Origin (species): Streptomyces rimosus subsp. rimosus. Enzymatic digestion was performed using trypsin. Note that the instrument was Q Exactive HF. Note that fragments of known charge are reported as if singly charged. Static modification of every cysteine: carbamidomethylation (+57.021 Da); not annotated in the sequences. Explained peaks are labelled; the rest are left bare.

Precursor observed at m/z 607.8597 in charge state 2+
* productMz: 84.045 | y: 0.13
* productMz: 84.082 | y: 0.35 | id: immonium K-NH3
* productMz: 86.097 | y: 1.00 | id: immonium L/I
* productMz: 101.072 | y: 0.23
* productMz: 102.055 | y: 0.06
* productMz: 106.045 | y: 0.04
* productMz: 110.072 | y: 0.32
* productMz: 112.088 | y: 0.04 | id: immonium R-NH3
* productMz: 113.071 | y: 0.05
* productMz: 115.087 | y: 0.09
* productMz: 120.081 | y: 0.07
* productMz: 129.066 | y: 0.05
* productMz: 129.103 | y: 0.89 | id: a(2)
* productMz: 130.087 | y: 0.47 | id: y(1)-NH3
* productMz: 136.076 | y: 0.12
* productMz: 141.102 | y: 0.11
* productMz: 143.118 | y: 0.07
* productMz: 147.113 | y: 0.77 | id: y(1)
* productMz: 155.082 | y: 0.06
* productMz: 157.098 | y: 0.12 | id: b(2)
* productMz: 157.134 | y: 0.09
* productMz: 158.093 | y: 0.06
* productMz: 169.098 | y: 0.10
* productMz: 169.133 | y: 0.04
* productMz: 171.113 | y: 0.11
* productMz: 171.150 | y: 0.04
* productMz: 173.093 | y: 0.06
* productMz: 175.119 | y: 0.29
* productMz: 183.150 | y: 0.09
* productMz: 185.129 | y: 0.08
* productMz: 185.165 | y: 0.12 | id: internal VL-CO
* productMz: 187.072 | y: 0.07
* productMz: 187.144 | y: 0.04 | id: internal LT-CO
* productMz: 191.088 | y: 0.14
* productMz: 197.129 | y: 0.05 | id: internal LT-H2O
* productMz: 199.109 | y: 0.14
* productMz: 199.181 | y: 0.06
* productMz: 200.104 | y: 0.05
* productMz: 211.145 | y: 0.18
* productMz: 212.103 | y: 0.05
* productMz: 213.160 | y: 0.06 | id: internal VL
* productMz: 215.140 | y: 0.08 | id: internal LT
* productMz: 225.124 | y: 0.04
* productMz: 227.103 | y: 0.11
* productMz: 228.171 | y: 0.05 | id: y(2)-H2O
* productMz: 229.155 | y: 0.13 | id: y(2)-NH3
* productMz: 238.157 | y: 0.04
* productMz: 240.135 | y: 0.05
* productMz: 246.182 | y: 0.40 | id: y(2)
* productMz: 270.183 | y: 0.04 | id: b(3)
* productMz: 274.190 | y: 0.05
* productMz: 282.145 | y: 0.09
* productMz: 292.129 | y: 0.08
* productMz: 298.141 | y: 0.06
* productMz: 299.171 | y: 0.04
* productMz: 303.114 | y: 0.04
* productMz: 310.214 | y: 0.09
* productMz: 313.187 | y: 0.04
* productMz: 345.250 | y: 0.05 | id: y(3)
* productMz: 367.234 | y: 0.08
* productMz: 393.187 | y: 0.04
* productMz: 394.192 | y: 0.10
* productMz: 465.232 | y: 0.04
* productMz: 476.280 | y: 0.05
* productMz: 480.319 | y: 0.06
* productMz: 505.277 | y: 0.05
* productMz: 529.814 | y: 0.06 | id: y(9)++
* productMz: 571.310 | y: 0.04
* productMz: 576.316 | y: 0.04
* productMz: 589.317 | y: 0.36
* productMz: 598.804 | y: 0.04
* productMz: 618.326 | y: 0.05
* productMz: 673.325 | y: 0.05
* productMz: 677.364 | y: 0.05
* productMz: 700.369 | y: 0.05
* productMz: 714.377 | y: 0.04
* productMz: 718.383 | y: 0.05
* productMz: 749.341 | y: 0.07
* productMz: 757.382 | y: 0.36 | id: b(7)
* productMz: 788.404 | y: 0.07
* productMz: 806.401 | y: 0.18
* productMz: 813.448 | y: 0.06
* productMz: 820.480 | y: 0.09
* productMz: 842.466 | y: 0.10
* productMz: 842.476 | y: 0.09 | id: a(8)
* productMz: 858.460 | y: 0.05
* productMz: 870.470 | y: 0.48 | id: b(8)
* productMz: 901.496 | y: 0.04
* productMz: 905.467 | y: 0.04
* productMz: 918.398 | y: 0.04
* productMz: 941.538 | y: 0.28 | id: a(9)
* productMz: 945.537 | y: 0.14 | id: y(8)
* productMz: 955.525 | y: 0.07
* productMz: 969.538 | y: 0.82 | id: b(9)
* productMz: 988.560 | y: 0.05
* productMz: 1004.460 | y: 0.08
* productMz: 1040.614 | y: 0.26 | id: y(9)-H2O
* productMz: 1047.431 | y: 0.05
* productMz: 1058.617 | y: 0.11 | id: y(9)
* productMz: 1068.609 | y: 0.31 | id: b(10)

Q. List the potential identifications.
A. GVLTDRDIVVK (firm)

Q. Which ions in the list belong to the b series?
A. b2, b3, b7, b8, b9 and b10.

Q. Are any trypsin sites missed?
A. 1, on the C-terminal side of R6.

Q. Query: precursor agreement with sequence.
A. By calculation the m/z is 607.8588, which means an error of +1.5 ppm.